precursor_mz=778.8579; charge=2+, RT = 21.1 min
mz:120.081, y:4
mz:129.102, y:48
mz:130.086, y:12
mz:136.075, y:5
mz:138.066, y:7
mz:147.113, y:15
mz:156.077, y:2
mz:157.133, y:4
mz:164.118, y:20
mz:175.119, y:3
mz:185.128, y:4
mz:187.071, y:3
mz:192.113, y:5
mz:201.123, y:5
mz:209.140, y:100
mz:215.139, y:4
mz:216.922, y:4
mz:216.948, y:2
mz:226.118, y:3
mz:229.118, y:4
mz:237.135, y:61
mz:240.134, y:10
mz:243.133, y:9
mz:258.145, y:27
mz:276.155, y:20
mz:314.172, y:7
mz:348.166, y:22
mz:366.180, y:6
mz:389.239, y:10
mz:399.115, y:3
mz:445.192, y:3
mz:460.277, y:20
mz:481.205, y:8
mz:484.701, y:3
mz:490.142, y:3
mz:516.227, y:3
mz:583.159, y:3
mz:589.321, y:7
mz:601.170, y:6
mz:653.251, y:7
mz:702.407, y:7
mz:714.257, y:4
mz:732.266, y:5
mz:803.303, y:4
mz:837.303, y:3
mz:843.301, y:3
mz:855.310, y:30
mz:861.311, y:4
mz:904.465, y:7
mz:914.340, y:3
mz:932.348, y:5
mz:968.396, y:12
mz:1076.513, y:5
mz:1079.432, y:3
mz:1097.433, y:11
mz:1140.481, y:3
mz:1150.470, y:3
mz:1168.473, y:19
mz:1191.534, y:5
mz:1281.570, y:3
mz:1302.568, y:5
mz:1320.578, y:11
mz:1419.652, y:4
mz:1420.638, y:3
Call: HVEDGDSDLEAIEK - confident
Modified residues: none
Monoisotopic mass: 1555.7002 Da
Precursor error: +0.7 ppm
Explained intensity: 82%
Cleavages seen: 11 of 13
Source protein: Transketolase (AA0117_g10741, A0A177DW17)
Specificity: one end was not made by the enzyme
Annotated peaks:
mz:120.081, y:4, assignment:none
mz:129.102, y:48, assignment:y1-H2O
mz:130.086, y:12, assignment:y1-NH3
mz:136.075, y:5, assignment:none
mz:138.066, y:7, assignment:none
mz:147.113, y:15, assignment:y1
mz:156.077, y:2, assignment:none
mz:157.133, y:4, assignment:int(AI-CO)
mz:164.118, y:20, assignment:none
mz:175.119, y:3, assignment:none
mz:185.128, y:4, assignment:int(AI)
mz:187.071, y:3, assignment:none
mz:192.113, y:5, assignment:none
mz:201.123, y:5, assignment:int(VE-CO)
mz:209.140, y:100, assignment:a2
mz:215.139, y:4, assignment:int(LE-CO)
mz:216.922, y:4, assignment:none
mz:216.948, y:2, assignment:none
mz:226.118, y:3, assignment:none
mz:229.118, y:4, assignment:int(VE)
mz:237.135, y:61, assignment:b2
mz:240.134, y:10, assignment:none
mz:243.133, y:9, assignment:int(LE)
mz:258.145, y:27, assignment:y2-H2O
mz:276.155, y:20, assignment:y2
mz:314.172, y:7, assignment:int(LEA)
mz:348.166, y:22, assignment:b3-H2O
mz:366.180, y:6, assignment:b3
mz:389.239, y:10, assignment:y3
mz:399.115, y:3, assignment:none
mz:445.192, y:3, assignment:int(SDLE)
mz:460.277, y:20, assignment:y4
mz:481.205, y:8, assignment:b4
mz:484.701, y:3, assignment:b9^2
mz:490.142, y:3, assignment:none
mz:516.227, y:3, assignment:none
mz:583.159, y:3, assignment:none
mz:589.321, y:7, assignment:y5
mz:601.170, y:6, assignment:none
mz:653.251, y:7, assignment:b6
mz:702.407, y:7, assignment:y6
mz:714.257, y:4, assignment:none
mz:732.266, y:5, assignment:none
mz:803.303, y:4, assignment:none
mz:837.303, y:3, assignment:b8-H2O
mz:843.301, y:3, assignment:none
mz:855.310, y:30, assignment:b8
mz:861.311, y:4, assignment:none
mz:904.465, y:7, assignment:y8
mz:914.340, y:3, assignment:none
mz:932.348, y:5, assignment:none
mz:968.396, y:12, assignment:b9
mz:1076.513, y:5, assignment:y10
mz:1079.432, y:3, assignment:b10-H2O
mz:1097.433, y:11, assignment:b10
mz:1140.481, y:3, assignment:a11
mz:1150.470, y:3, assignment:b11-H2O
mz:1168.473, y:19, assignment:b11
mz:1191.534, y:5, assignment:y11
mz:1281.570, y:3, assignment:b12
mz:1302.568, y:5, assignment:y12-H2O
mz:1320.578, y:11, assignment:y12
mz:1419.652, y:4, assignment:y13
mz:1420.638, y:3, assignment:none

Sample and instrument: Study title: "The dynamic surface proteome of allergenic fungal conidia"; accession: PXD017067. The sample: organism: Alternaria alternata; material: resting conidia. Digested with trypsin. What were the spectra measured on? Q Exactive.